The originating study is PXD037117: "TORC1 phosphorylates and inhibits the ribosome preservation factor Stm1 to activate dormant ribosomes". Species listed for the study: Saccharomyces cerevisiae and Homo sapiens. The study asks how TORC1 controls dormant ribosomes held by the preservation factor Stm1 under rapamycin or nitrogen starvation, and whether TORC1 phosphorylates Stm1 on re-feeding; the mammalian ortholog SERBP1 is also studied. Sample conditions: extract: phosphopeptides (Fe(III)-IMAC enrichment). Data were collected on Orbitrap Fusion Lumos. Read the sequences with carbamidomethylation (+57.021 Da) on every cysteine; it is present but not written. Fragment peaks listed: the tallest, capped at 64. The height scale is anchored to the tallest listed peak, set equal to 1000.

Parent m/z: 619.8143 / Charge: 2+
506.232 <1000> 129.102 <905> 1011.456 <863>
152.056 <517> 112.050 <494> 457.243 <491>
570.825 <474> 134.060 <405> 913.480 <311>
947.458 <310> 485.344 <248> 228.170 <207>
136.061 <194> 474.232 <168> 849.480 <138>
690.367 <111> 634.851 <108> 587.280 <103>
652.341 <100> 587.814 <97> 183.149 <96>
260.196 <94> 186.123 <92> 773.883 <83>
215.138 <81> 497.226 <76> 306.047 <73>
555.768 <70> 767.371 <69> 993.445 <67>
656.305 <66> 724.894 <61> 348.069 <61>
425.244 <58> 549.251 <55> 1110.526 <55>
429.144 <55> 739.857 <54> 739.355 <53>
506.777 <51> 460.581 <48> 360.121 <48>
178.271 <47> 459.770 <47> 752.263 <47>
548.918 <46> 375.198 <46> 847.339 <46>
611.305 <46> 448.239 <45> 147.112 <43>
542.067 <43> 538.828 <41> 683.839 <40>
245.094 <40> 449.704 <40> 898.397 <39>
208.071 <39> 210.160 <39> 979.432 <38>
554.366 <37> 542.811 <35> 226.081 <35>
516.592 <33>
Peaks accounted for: 147.112 [y1 +K], 260.196 [y2 +L], 485.344 [y4 +PK], 652.341 [y5 +S(+79.97)], 767.371 [y6 +D], 1011.456 [y8 +PM(+15.99)], 506.232 [y8 2+], 1110.526 [y9 +V], 555.768 [y9 2+], 228.170 [b2 +KV], 587.280 [b5 +PM(+15.99)D], 979.432 [b8 +S(+79.97)PK], 129.102 [y1-H2O], 554.366 [y5-H3PO4], 913.480 [y8-H3PO4], 947.458 [y8-CH4SO], 993.445 [y8-H2O], 457.243 [y8-H3PO4 2+], 474.232 [y8-CH4SO 2+], 497.226 [y8-H2O 2+], 506.777 [y9-H3PO4 2+], 210.160 [b2-H2O], 656.305 [b6-H3PO4], 570.825 [prec-H3PO4 2+], 587.814 [prec-CH4SO 2+], 611.305 [prec-NH3 2+], 245.094 [internal-PM(+15.99)], 360.121 [internal-PM(+15.99)D], 752.263 [internal-PM(+15.99)DS(+79.97)PK]
Peptide candidates: {"KVPM(+15.99)DS(+79.97)PKLK": 0.99}
PTMs: oxidation on M4 and phosphorylation on S6 | Error: -0.1 ppm | Backbone bonds with an ion: 7 of 9